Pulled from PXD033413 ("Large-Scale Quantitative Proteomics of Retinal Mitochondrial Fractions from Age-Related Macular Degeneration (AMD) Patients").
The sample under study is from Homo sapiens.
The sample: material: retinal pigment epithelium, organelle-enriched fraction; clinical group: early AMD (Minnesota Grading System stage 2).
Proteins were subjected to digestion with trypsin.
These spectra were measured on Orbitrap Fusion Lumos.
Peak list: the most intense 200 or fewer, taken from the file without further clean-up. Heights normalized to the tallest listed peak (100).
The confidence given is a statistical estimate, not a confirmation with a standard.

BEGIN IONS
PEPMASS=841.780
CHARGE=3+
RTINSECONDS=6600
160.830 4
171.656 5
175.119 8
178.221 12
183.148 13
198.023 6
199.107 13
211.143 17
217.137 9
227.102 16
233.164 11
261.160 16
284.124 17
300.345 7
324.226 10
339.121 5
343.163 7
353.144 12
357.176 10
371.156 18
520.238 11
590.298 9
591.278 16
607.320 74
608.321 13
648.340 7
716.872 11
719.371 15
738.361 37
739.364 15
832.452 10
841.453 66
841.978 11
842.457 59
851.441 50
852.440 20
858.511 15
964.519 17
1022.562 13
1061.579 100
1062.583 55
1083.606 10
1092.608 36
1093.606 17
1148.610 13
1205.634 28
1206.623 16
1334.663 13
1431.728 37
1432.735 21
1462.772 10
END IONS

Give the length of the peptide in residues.
23 residues long.

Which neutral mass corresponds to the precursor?
Computed: 2522.318 Da. Method: (m/z − 1.00728) × 3.

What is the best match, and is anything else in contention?
LFLKPSTAYAPEGSPILMPAYTR (high)

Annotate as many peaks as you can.
175.119: y1; 183.148: int(PI-CO); 199.107: int(PE-CO); 211.143: int(PI); 227.102: int(PE); 233.164: a2; 261.160: b2; 284.124: int(PEG); 324.226: int(PIL); 357.176: int(PSTA); 371.156: int(PEGS); 520.238: int(PSTAY); 590.298: y5-NH3; 591.278: int(PSTAYA); 607.320: y5; 608.321: y5 iso1; 738.361: y6; 739.364: y6 iso1; 851.441: y7; 852.440: y7 iso1; 858.511: b8; 964.519: y8; 1061.579: y9; 1062.583: y9 iso1; 1092.608: b10; 1093.606: b10 iso1; 1148.610: y10; 1205.634: y11; 1334.663: y12; 1431.728: y13; 1432.735: y13 iso1; 1462.772: b14

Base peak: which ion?
Peak at m/z 1061.579, assigned y9: the last 9 residues (PILMPAYTR), charge 1+.

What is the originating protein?
Oxaloacetate tautomerase FAHD1, mitochondrial (FAHD1, Q6P587), residues 41 to 63.

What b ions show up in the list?
b2, b8, b10 and b14.

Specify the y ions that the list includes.
y1, y5, y6, y7, y8, y9, y10, y11, y12 and y13.